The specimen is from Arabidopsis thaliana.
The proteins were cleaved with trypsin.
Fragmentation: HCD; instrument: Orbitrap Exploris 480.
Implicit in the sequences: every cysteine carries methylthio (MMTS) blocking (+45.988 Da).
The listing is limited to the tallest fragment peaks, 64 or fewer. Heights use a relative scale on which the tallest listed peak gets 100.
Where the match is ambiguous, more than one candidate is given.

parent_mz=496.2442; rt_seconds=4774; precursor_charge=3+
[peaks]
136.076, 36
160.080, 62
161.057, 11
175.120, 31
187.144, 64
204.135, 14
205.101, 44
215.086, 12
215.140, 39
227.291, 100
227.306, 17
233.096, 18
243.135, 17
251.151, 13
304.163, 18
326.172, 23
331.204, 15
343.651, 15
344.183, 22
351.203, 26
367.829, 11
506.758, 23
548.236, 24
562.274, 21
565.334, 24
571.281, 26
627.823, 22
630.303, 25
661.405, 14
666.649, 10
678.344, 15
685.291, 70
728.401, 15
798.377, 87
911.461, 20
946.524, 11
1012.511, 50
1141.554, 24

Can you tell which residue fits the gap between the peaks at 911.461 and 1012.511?
Spacing 101.050 -> threonine (T), residue mass 101.048.

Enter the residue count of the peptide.
12 amino acid residues.

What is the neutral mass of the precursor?
Neutral mass = 3 × (m/z − 1.00728) = 1485.711 Da.

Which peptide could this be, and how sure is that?
MTLETLLHDEER
Confidence in the match: confident, 99%

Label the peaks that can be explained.
175.120 (y(1)), 304.163 (y(2)), 548.236 (y(4)), 685.291 (y(5)), 798.377 (y(6)), 911.461 (y(7)), 1012.511 (y(8)), 506.758 (y(8)(2+)), 1141.554 (y(9)), 571.281 (y(9)(2+)), 627.823 (y(10)(2+)), 678.344 (y(11)(2+)), 233.096 (b(2)), 562.274 (y(9)-H2O(2+)), 215.086 (b(2)-H2O), 205.101 (a(2)), 187.144 (internal TL-CO), 215.140 (internal TL), 243.135 (internal LE), 251.151 (internal LH), 326.172 (internal TLE-H2O), 344.183 (internal TLE)

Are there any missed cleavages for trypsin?
Missed cleavages: none.